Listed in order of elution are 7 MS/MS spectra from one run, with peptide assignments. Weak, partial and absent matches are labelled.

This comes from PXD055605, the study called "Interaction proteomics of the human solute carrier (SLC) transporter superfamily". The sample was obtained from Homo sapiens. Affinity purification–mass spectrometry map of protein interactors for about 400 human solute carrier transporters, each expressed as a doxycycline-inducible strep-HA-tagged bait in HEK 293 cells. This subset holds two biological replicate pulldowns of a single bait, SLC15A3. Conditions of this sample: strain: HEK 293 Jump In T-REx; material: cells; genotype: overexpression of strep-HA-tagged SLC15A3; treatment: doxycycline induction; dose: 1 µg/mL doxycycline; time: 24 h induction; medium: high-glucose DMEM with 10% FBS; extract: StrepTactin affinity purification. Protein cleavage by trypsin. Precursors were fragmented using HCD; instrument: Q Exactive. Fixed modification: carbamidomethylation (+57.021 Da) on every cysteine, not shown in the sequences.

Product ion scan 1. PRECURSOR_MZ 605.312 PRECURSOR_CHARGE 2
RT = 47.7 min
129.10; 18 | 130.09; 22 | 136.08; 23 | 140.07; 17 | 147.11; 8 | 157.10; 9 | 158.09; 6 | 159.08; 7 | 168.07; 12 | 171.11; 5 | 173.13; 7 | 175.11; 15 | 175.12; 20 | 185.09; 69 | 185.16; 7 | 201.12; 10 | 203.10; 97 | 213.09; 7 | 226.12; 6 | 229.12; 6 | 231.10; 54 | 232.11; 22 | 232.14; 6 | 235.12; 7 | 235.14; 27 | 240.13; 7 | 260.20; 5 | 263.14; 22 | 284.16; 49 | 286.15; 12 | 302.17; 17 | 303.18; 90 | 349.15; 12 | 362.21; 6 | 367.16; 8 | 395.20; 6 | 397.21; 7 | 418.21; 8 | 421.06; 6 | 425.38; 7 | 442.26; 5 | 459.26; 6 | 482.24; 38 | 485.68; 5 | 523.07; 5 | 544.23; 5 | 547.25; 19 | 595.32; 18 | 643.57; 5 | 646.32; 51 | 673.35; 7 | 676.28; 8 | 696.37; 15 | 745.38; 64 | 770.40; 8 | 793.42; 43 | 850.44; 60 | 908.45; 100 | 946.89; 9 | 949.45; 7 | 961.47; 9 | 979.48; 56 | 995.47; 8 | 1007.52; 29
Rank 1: TTVYVVEDQR
Est. probability: 90%
Backbone bonds with an ion: 8 of 9 | Order not fixed by the main ion series: none
Fragment assignments:
129.10; 18 (unknown) | 130.09; 22 (unknown) | 136.08; 23 (immonium Y) | 140.07; 17 (unknown) | 147.11; 8 (unknown) | 157.10; 9 (unknown) | 158.09; 6 (y1-NH3) | 159.08; 7 (unknown) | 168.07; 12 (unknown) | 171.11; 5 (unknown) | 173.13; 7 (int TV-CO) | 175.11; 15 (a2) | 175.12; 20 (y1) | 185.09; 69 (b2-H2O) | 185.16; 7 (unknown) | 201.12; 10 (int TV) | 203.10; 97 (b2) | 213.09; 7 (unknown) | 226.12; 6 (unknown) | 229.12; 6 (int VE) | 231.10; 54 (unknown) | 232.11; 22 (unknown) | 232.14; 6 (unknown) | 235.12; 7 (unknown) | 235.14; 27 (int VY-CO) | 240.13; 7 (unknown) | 260.20; 5 (unknown) | 263.14; 22 (int VY) | 284.16; 49 (b3-H2O) | 286.15; 12 (y2-NH3) | 302.17; 17 (b3) | 303.18; 90 (y2) | 349.15; 12 (unknown) | 362.21; 6 (int VYV) | 367.16; 8 (unknown) | 395.20; 6 (unknown) | 397.21; 7 (unknown) | 418.21; 8 (y3) | 421.06; 6 (unknown) | 425.38; 7 (unknown) | 442.26; 5 (unknown) | 459.26; 6 (unknown) | 482.24; 38 (unknown) | 485.68; 5 (unknown) | 523.07; 5 (unknown) | 544.23; 5 (unknown) | 547.25; 19 (y4) | 595.32; 18 (unknown) | 643.57; 5 (unknown) | 646.32; 51 (y5) | 673.35; 7 (unknown) | 676.28; 8 (unknown) | 696.37; 15 (unknown) | 745.38; 64 (y6) | 770.40; 8 (unknown) | 793.42; 43 (unknown) | 850.44; 60 (unknown) | 908.45; 100 (y7) | 946.89; 9 (unknown) | 949.45; 7 (unknown) | 961.47; 9 (unknown) | 979.48; 56 (unknown) | 995.47; 8 (unknown) | 1007.52; 29 (y8)

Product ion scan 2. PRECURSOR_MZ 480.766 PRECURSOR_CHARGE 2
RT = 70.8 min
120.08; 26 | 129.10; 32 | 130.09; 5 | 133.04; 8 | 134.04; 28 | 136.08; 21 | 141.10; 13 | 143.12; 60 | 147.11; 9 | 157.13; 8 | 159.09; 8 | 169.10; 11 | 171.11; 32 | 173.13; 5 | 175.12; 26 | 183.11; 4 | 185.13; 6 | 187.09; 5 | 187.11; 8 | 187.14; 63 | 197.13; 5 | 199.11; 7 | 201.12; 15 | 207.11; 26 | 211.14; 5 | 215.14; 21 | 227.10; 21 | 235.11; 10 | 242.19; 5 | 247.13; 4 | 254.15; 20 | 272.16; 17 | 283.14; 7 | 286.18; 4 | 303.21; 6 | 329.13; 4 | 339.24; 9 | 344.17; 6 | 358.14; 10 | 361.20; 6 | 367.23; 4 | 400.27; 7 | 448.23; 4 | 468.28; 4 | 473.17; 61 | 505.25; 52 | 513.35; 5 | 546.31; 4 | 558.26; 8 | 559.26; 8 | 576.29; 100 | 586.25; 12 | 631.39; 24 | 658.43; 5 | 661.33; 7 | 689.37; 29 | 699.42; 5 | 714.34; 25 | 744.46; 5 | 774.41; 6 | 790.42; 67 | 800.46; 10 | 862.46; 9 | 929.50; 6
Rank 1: AVTLAGSWR
Est. probability: 99%
Backbone bonds with an ion: 7 of 8 | Order not fixed by the main ion series: A1-V2
Fragment assignments:
120.08; 26 (unknown) | 129.10; 32 (unknown) | 130.09; 5 (unknown) | 133.04; 8 (unknown) | 134.04; 28 (unknown) | 136.08; 21 (unknown) | 141.10; 13 (unknown) | 143.12; 60 (a2) | 147.11; 9 (unknown) | 157.13; 8 (int LA-CO) | 159.09; 8 (immonium W) | 169.10; 11 (unknown) | 171.11; 32 (b2) | 173.13; 5 (int VT-CO) | 175.12; 26 (y1) | 183.11; 4 (int VT-H2O) | 185.13; 6 (int LA) | 187.09; 5 (unknown) | 187.11; 8 (unknown) | 187.14; 63 (int TL-CO) | 197.13; 5 (int TL-H2O) | 199.11; 7 (unknown) | 201.12; 15 (int VT) | 207.11; 26 (unknown) | 211.14; 5 (unknown) | 215.14; 21 (int TL) | 227.10; 21 (unknown) | 235.11; 10 (unknown) | 242.19; 5 (unknown) | 247.13; 4 (unknown) | 254.15; 20 (b3-H2O) | 272.16; 17 (b3) | 283.14; 7 (unknown) | 286.18; 4 (int TLA) | 303.21; 6 (unknown) | 329.13; 4 (unknown) | 339.24; 9 (unknown) | 344.17; 6 (y2-NH3) | 358.14; 10 (unknown) | 361.20; 6 (y2) | 367.23; 4 (b4-H2O) | 400.27; 7 (unknown) | 448.23; 4 (y3) | 468.28; 4 (unknown) | 473.17; 61 (unknown) | 505.25; 52 (y4) | 513.35; 5 (unknown) | 546.31; 4 (unknown) | 558.26; 8 (unknown) | 559.26; 8 (y5-NH3) | 576.29; 100 (y5) | 586.25; 12 (unknown) | 631.39; 24 (unknown) | 658.43; 5 (unknown) | 661.33; 7 (unknown) | 689.37; 29 (y6) | 699.42; 5 (unknown) | 714.34; 25 (unknown) | 744.46; 5 (unknown) | 774.41; 6 (unknown) | 790.42; 67 (y7) | 800.46; 10 (unknown) | 862.46; 9 (unknown) | 929.50; 6 (unknown)

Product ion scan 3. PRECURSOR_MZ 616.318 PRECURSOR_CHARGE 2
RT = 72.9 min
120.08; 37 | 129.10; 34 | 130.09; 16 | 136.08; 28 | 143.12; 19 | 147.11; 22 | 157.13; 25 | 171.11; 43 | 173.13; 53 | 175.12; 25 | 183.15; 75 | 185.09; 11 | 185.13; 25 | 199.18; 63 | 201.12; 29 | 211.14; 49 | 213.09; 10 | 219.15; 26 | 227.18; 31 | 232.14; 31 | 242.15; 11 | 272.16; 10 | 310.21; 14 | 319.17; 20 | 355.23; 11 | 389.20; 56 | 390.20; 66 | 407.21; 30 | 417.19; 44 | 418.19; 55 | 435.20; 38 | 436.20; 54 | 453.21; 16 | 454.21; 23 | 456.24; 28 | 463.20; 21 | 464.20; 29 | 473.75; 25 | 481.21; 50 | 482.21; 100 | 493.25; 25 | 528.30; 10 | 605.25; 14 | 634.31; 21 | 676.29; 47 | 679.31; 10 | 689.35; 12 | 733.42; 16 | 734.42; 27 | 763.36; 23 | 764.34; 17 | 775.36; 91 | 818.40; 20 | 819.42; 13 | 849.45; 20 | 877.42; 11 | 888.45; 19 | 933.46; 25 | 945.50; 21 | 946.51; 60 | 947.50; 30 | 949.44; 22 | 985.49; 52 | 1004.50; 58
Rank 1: FVPIVAEEDGR
Est. probability: 99%
Backbone bonds with an ion: 7 of 10 | Order not fixed by the main ion series: F1-V2, E7-D9
Fragment assignments:
120.08; 37 (immonium F) | 129.10; 34 (unknown) | 130.09; 16 (unknown) | 136.08; 28 (unknown) | 143.12; 19 (unknown) | 147.11; 22 (unknown) | 157.13; 25 (unknown) | 171.11; 43 (unknown) | 173.13; 53 (unknown) | 175.12; 25 (y1) | 183.15; 75 (unknown) | 185.09; 11 (unknown) | 185.13; 25 (unknown) | 199.18; 63 (unknown) | 201.12; 29 (unknown) | 211.14; 49 (unknown) | 213.09; 10 (unknown) | 219.15; 26 (a2) | 227.18; 31 (unknown) | 232.14; 31 (y2) | 242.15; 11 (unknown) | 272.16; 10 (unknown) | 310.21; 14 (int VPI) | 319.17; 20 (unknown) | 355.23; 11 (unknown) | 389.20; 56 (unknown) | 390.20; 66 (unknown) | 407.21; 30 (unknown) | 417.19; 44 (unknown) | 418.19; 55 (unknown) | 435.20; 38 (unknown) | 436.20; 54 (unknown) | 453.21; 16 (unknown) | 454.21; 23 (unknown) | 456.24; 28 (unknown) | 463.20; 21 (unknown) | 464.20; 29 (unknown) | 473.75; 25 (unknown) | 481.21; 50 (unknown) | 482.21; 100 (unknown) | 493.25; 25 (y9++) | 528.30; 10 (unknown) | 605.25; 14 (y5) | 634.31; 21 (unknown) | 676.29; 47 (y6) | 679.31; 10 (unknown) | 689.35; 12 (unknown) | 733.42; 16 (unknown) | 734.42; 27 (unknown) | 763.36; 23 (unknown) | 764.34; 17 (unknown) | 775.36; 91 (y7) | 818.40; 20 (unknown) | 819.42; 13 (unknown) | 849.45; 20 (unknown) | 877.42; 11 (unknown) | 888.45; 19 (y8) | 933.46; 25 (unknown) | 945.50; 21 (unknown) | 946.51; 60 (unknown) | 947.50; 30 (unknown) | 949.44; 22 (unknown) | 985.49; 52 (y9) | 1004.50; 58 (unknown)

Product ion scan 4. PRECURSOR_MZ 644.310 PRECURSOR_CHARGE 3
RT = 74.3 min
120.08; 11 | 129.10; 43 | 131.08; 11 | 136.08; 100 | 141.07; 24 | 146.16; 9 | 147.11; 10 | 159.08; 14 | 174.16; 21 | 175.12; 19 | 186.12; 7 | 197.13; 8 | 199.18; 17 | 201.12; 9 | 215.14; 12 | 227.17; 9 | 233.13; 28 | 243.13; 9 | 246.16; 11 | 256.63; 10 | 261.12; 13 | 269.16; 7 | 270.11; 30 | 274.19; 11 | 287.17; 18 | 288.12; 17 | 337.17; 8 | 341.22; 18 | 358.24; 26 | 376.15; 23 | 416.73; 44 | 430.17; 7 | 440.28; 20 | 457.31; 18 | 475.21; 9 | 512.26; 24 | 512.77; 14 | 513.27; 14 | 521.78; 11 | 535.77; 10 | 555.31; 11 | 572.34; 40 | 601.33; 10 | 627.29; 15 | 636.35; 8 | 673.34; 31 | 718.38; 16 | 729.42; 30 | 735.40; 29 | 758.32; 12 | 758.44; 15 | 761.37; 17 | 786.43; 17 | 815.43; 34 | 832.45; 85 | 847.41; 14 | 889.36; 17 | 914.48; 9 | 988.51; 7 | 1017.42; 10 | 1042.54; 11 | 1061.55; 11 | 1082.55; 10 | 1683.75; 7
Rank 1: RPFSQGLQQMMDHEAR
Est. probability: 90%
Backbone bonds with an ion: 9 of 15 | Order not fixed by the main ion series: R1-G6, H13-E14
Fragment assignments:
120.08; 11 (immonium F) | 129.10; 43 (unknown) | 131.08; 11 (unknown) | 136.08; 100 (unknown) | 141.07; 24 (unknown) | 146.16; 9 (unknown) | 147.11; 10 (unknown) | 159.08; 14 (unknown) | 174.16; 21 (unknown) | 175.12; 19 (y1) | 186.12; 7 (unknown) | 197.13; 8 (unknown) | 199.18; 17 (unknown) | 201.12; 9 (unknown) | 215.14; 12 (unknown) | 227.17; 9 (unknown) | 233.13; 28 (unknown) | 243.13; 9 (unknown) | 246.16; 11 (y2) | 256.63; 10 (y4++) | 261.12; 13 (unknown) | 269.16; 7 (unknown) | 270.11; 30 (unknown) | 274.19; 11 (unknown) | 287.17; 18 (unknown) | 288.12; 17 (unknown) | 337.17; 8 (b6++) | 341.22; 18 (unknown) | 358.24; 26 (unknown) | 376.15; 23 (unknown) | 416.73; 44 (unknown) | 430.17; 7 (unknown) | 440.28; 20 (unknown) | 457.31; 18 (unknown) | 475.21; 9 (unknown) | 512.26; 24 (y4) | 512.77; 14 (b9-H2O++) | 513.27; 14 (b9-H2O++ isotope) | 521.78; 11 (b9++) | 535.77; 10 (unknown) | 555.31; 11 (unknown) | 572.34; 40 (unknown) | 601.33; 10 (unknown) | 627.29; 15 (y5) | 636.35; 8 (unknown) | 673.34; 31 (b6) | 718.38; 16 (unknown) | 729.42; 30 (unknown) | 735.40; 29 (unknown) | 758.32; 12 (y6) | 758.44; 15 (a7) | 761.37; 17 (unknown) | 786.43; 17 (b7) | 815.43; 34 (unknown) | 832.45; 85 (unknown) | 847.41; 14 (unknown) | 889.36; 17 (y7) | 914.48; 9 (b8) | 988.51; 7 (unknown) | 1017.42; 10 (y8) | 1042.54; 11 (b9) | 1061.55; 11 (unknown) | 1082.55; 10 (unknown) | 1683.75; 7 (unknown)

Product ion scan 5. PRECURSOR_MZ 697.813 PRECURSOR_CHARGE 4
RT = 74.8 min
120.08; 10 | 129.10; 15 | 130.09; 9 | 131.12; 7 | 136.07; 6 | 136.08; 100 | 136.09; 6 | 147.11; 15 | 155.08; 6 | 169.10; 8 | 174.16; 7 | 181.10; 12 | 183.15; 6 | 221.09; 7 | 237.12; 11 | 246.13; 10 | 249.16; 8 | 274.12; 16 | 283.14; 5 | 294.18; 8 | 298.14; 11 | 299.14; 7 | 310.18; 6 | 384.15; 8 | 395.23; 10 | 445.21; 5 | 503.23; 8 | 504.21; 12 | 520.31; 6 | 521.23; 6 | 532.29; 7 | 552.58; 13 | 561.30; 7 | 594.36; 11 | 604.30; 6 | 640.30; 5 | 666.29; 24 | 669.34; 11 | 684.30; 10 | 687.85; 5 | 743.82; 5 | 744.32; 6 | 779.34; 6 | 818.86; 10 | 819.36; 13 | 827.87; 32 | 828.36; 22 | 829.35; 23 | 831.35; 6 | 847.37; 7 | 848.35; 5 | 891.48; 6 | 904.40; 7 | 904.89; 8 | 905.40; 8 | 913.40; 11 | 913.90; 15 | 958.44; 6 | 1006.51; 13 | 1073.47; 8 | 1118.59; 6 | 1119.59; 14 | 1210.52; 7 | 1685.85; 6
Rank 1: unassigned

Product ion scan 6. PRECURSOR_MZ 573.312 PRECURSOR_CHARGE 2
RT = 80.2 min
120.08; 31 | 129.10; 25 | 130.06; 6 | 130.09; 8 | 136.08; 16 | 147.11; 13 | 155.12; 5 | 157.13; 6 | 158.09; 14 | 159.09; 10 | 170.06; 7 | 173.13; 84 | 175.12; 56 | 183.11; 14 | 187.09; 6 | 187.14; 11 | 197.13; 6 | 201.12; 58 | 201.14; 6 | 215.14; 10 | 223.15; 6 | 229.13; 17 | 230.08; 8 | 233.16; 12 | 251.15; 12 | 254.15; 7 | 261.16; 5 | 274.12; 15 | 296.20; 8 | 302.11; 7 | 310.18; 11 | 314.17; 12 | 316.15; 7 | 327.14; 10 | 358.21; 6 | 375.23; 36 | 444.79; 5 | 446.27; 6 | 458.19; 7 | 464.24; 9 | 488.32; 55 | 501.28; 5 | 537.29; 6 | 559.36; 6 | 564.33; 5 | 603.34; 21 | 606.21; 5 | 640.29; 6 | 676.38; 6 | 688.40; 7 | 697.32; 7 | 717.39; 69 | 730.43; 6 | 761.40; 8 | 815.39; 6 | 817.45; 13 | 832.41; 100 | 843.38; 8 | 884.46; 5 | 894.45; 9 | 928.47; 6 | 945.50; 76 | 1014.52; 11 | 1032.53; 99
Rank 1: ISLDNDISIR
Est. probability: 99%
Backbone bonds with an ion: 8 of 9 | Order not fixed by the main ion series: S8-I9
Fragment assignments:
120.08; 31 (unknown) | 129.10; 25 (unknown) | 130.06; 6 (unknown) | 130.09; 8 (unknown) | 136.08; 16 (unknown) | 147.11; 13 (unknown) | 155.12; 5 (unknown) | 157.13; 6 (unknown) | 158.09; 14 (y1-NH3) | 159.09; 10 (unknown) | 170.06; 7 (unknown) | 173.13; 84 (a2) | 175.12; 56 (y1) | 183.11; 14 (b2-H2O) | 187.09; 6 (unknown) | 187.14; 11 (unknown) | 197.13; 6 (unknown) | 201.12; 58 (b2) | 201.14; 6 (unknown) | 215.14; 10 (unknown) | 223.15; 6 (unknown) | 229.13; 17 (unknown) | 230.08; 8 (int DN) | 233.16; 12 (unknown) | 251.15; 12 (unknown) | 254.15; 7 (unknown) | 261.16; 5 (unknown) | 274.12; 15 (unknown) | 296.20; 8 (b3-H2O) | 302.11; 7 (unknown) | 310.18; 11 (unknown) | 314.17; 12 (unknown) | 316.15; 7 (int SLD) | 327.14; 10 (unknown) | 358.21; 6 (y3-NH3) | 375.23; 36 (y3) | 444.79; 5 (unknown) | 446.27; 6 (unknown) | 458.19; 7 (int LDND) | 464.24; 9 (y8-H2O++) | 488.32; 55 (y4) | 501.28; 5 (unknown) | 537.29; 6 (unknown) | 559.36; 6 (unknown) | 564.33; 5 (unknown) | 603.34; 21 (y5) | 606.21; 5 (unknown) | 640.29; 6 (b6-H2O) | 676.38; 6 (unknown) | 688.40; 7 (unknown) | 697.32; 7 (unknown) | 717.39; 69 (y6) | 730.43; 6 (unknown) | 761.40; 8 (unknown) | 815.39; 6 (y7-NH3) | 817.45; 13 (unknown) | 832.41; 100 (y7) | 843.38; 8 (unknown) | 884.46; 5 (unknown) | 894.45; 9 (unknown) | 928.47; 6 (y8-NH3) | 945.50; 76 (y8) | 1014.52; 11 (y9-H2O) | 1032.53; 99 (y9)

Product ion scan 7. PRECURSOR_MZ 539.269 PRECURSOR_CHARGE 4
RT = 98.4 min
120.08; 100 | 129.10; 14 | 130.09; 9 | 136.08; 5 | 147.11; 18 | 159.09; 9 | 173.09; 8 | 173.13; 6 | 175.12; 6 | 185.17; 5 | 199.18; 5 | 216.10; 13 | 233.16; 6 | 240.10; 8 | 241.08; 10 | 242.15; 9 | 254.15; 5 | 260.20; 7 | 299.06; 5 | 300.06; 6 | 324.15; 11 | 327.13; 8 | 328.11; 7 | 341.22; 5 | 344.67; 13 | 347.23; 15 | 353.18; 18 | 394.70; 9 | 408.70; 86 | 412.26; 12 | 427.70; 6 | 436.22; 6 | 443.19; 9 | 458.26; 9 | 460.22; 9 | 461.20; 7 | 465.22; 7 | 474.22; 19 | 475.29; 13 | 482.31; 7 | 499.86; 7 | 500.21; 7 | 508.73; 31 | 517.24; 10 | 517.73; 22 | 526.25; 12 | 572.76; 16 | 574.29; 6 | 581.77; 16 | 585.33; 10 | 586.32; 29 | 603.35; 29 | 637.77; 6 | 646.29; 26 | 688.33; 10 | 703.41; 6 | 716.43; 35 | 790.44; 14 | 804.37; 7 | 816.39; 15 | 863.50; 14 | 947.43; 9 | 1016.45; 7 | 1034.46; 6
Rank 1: HWHLNQMSQEFLQQSLK
Est. probability: 99%
Backbone bonds with an ion: 15 of 16 | Order not fixed by the main ion series: H1-W2
Fragment assignments:
120.08; 100 (immonium F) | 129.10; 14 (y1-H2O) | 130.09; 9 (y1-NH3) | 136.08; 5 (unknown) | 147.11; 18 (y1) | 159.09; 9 (immonium W) | 173.09; 8 (unknown) | 173.13; 6 (unknown) | 175.12; 6 (unknown) | 185.17; 5 (unknown) | 199.18; 5 (unknown) | 216.10; 13 (int SQ) | 233.16; 6 (unknown) | 240.10; 8 (unknown) | 241.08; 10 (unknown) | 242.15; 9 (int LQ) | 254.15; 5 (unknown) | 260.20; 7 (y2) | 299.06; 5 (unknown) | 300.06; 6 (unknown) | 324.15; 11 (b2) | 327.13; 8 (unknown) | 328.11; 7 (unknown) | 341.22; 5 (unknown) | 344.67; 13 (b5++) | 347.23; 15 (y3) | 353.18; 18 (unknown) | 394.70; 9 (unknown) | 408.70; 86 (b6++) | 412.26; 12 (unknown) | 427.70; 6 (unknown) | 436.22; 6 (unknown) | 443.19; 9 (b3-H2O) | 458.26; 9 (y4-NH3) | 460.22; 9 (unknown) | 461.20; 7 (b3) | 465.22; 7 (unknown) | 474.22; 19 (b7++) | 475.29; 13 (y4) | 482.31; 7 (unknown) | 499.86; 7 (unknown) | 500.21; 7 (unknown) | 508.73; 31 (b8-H2O++) | 517.24; 10 (unknown) | 517.73; 22 (b8++) | 526.25; 12 (unknown) | 572.76; 16 (b9-H2O++) | 574.29; 6 (b4) | 581.77; 16 (b9++) | 585.33; 10 (y5-H2O) | 586.32; 29 (y5-NH3) | 603.35; 29 (y5) | 637.77; 6 (b10-NH3++) | 646.29; 26 (b10++) | 688.33; 10 (b5) | 703.41; 6 (unknown) | 716.43; 35 (y6) | 790.44; 14 (unknown) | 804.37; 7 (unknown) | 816.39; 15 (b6) | 863.50; 14 (y7) | 947.43; 9 (b7) | 1016.45; 7 (b8-H2O) | 1034.46; 6 (b8)